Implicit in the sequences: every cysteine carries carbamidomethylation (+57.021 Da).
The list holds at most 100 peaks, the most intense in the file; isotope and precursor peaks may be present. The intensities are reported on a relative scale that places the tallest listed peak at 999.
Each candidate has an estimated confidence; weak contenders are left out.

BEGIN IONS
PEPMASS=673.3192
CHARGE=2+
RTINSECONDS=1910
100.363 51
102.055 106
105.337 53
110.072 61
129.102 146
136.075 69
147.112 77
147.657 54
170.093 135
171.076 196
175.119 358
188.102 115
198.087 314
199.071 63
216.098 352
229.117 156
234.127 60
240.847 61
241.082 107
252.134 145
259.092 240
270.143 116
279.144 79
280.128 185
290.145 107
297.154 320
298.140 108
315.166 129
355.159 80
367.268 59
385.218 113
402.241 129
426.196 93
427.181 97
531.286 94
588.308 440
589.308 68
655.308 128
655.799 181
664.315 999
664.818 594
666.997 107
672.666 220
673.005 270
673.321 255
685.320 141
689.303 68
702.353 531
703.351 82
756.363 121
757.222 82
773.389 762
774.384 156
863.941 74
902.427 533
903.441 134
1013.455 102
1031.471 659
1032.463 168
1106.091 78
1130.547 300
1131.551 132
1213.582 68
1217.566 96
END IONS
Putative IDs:
1) QSVEEANGENLR (prob. 0.99)
Calculated mass: 1344.6270 Da
Share of listed intensity explained: 72%
Backbone bonds with an ion: 10 of 11
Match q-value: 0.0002
Source protein: Centrosomal protein of 85 kDa (Cep85, Q8BMK0)
Protein's organism: Mus musculus
Residues whose order the peaks leave open: N10-L11
Peak identities: 664.315 (parent-H2O^2) | 773.389 (y7) | 1031.471 (y9) | 664.818 (parent-H2O^2 M+1) | 902.427 (y8) | 702.353 (y6) | 588.308 (y5) | 175.119 (y1) | 216.098 (b2) | 297.154 (b3-H2O) | 198.087 (b2-H2O) | 1130.547 (y10) | 673.321 (parent^2) | 259.092 (int. EE) | 229.117 (int. VE) | 685.320 (y6-NH3) | 1131.551 (y10 M+1) | 402.241 (y3) | 315.166 (b3) | 756.363 (y7-NH3) | 188.102 (a2) | 385.218 (y3-NH3) | 298.140 (b3-NH3) | 241.082 (int. EE-H2O) | 102.055 (immonium E) | 1013.455 (y9-H2O) | 427.181 (b4-NH3) | 1217.566 (y11) | 531.286 (y4) | 426.196 (b4-H2O) | 703.351 (y6 M+1) | 589.308 (y5 M+1) | 199.071 (b2-NH3)

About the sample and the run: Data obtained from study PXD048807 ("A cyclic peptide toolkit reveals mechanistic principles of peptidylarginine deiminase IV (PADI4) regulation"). The biological source of the sample is Mus musculus. Sample details: strain: E14 mouse embryonic stem cells; material: cell lysate; genotype: stable expression of human PADI4; extract: cyclic peptide pull-down. Proteolysis: trypsin. Fragment spectra were generated by HCD and measured on Q Exactive.